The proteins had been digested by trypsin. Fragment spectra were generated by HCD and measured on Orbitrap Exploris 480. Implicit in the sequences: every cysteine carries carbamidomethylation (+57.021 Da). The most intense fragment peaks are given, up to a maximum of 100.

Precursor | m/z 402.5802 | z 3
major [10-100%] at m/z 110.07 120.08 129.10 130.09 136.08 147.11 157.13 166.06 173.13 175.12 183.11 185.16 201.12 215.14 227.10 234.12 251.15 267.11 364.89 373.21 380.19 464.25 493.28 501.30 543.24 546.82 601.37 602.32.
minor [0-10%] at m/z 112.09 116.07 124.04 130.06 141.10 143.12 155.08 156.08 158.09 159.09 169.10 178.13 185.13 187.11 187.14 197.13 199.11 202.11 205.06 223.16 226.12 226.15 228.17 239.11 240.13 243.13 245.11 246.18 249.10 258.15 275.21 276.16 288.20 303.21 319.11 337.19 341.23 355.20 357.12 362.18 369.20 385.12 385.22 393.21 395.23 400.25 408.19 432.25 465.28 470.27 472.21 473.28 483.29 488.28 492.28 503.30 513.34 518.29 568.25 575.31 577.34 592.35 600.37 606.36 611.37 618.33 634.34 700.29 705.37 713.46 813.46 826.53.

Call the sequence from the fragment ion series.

The precursor sits at m/z 402.5802 with charge 3+, so the neutral mass is 1204.719 Da.

y ions, from the C-terminus, starting at water plus a proton (19.018):
y1 147.11: +128.09 = K
y2 276.16: +129.05 = E
y3 373.21: +97.05 = P
y4 501.30: +128.09 = K
y5 600.37: +99.07 = V
y6 713.46: +113.09 = L/I
y7 826.53: +113.07 = L/I
End of the y ladder to MH+: 379.20 = a stretch that the mass alone does not identify

The b-ion series, read from the N-terminus, with a start of 1.007 (one proton):
b2 251.15: +250.14 = possibly H + L/I (order not shown)
b3 380.19: +129.04 = E
b4 493.28: +113.09 = L/I
b5 606.36: +113.08 = L/I

These steps get as far as [gap 250.14]ELLVKPEK, leaving the gaps open. Leu and Ile weigh the same, so both are written L.

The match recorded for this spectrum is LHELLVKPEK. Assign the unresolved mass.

250.14 = LH (calculated 250.143)
Calculated mass 1204.718 Da; observed 1204.719 Da.

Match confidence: 0.99
Fragment ions:
| m/z | ion |
|---|---|
| 110.07 | imm(H) |
| 129.10 | y1-H2O |
| 130.09 | y1-NH3 |
| 147.11 | y1 |
| 187.11 | y3++ |
| 223.16 | a2 |
| 251.15 | b2 |
| 258.15 | y2-H2O |
| 276.16 | y2 |
| 355.20 | y3-H2O |
| 362.18 | b3-H2O |
| 364.89 | y9+++ |
| 373.21 | y3 |
| 380.19 | b3 |
| 465.28 | a4 |
| 483.29 | y4-H2O |
| 493.28 | b4 |
| 501.30 | y4 |
| 546.82 | y9++ |
| 600.37 | y5 |
| 606.36 | b5 |
| 713.46 | y6 |
| 826.53 | y7 |